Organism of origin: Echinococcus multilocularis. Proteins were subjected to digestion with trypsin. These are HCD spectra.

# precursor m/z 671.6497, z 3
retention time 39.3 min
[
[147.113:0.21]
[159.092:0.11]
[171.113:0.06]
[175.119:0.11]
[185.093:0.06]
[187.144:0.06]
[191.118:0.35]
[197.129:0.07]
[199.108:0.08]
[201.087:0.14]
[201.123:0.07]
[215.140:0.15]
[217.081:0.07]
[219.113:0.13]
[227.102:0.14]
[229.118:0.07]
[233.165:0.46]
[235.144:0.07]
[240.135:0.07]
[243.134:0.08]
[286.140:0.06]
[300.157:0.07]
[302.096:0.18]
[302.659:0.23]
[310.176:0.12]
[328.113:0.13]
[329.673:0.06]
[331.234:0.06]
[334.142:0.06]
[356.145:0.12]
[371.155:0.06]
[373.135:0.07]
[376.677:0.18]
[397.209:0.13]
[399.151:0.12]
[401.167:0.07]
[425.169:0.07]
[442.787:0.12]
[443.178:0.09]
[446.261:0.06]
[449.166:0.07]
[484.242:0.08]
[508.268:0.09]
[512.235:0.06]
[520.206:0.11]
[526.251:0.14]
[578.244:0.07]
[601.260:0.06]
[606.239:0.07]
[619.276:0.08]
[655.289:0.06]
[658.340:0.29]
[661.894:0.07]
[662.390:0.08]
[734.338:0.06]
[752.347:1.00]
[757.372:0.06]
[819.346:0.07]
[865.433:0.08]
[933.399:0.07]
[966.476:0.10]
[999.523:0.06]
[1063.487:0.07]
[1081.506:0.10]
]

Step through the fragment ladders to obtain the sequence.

The 3+ precursor at m/z 671.6497 corresponds to a neutral mass of 2011.927 Da.

For the y series, read from the C-terminus and start from water plus a proton (19.018):
y1 147.113: +128.095 = K
y2 310.176: +163.063 = Y
y3 397.209: +87.033 = S
y4 526.251: +129.042 = E
y5 655.289: +129.038 = E
y6 752.347: +97.058 = P
y7 865.433: +113.086 = L/I
y8 966.476: +101.043 = T
y9 1081.506: +115.030 = D
MH+ minus the last y ion: 931.43 = an unread stretch

The b-ion series, read from the N-terminus, with a start of 1.007 (one proton):
b2 219.113: +218.106 = a gap (could be A + F, in either order)
b3 334.142: +115.029 = D
b4 449.166: +115.024 = D
b5 520.206: +71.040 = A
b6 619.276: +99.070 = V
b8 819.346: +200.070 = a gap (could be A + E, in either order)

Given the precursor mass, the b ion at 819.346 and the y ion at 1081.506 break bonds that are 113.09 apart: L/I

Combined: [218.106 Da]DDAV[200.070 Da]LDTLPEESYK. These steps give only the mass of each gap. Mass does not tell L from I, so L stands for either.

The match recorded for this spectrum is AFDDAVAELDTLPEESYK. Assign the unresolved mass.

- AF: calculated 218.106, observed 218.106
- AE: calculated 200.080, observed 200.070
The whole peptide comes to 2011.926 Da, against 2011.927 measured.

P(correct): 0.99
Peak annotations:
752.347 → y6
191.118 → a2
147.113 → y1
376.677 → y6(2+)
302.096 → internal DDA
215.140 → internal TL
201.087 → internal AE
227.102 → internal PE
526.251 → y4
397.209 → y3
219.113 → b2
356.145 → internal PEE
310.176 → y2
520.206 → b5
966.476 → y8
1081.506 → y9
443.178 → internal PEES
865.433 → y7
199.108 → y3(2+)
243.134 → internal EL
619.276 → b6
401.167 → internal DDAV
300.157 → internal VAE
449.166 → b4
606.239 → internal PEESY
201.123 → internal LD-CO
197.129 → internal TL-H2O
229.118 → internal LD
819.346 → b8
1063.487 → y9-H2O
217.081 → internal DT
286.140 → internal DAV
601.260 → b6-H2O
655.289 → y5
171.113 → internal AV
334.142 → b3
187.144 → internal TL-CO
734.338 → y6-H2O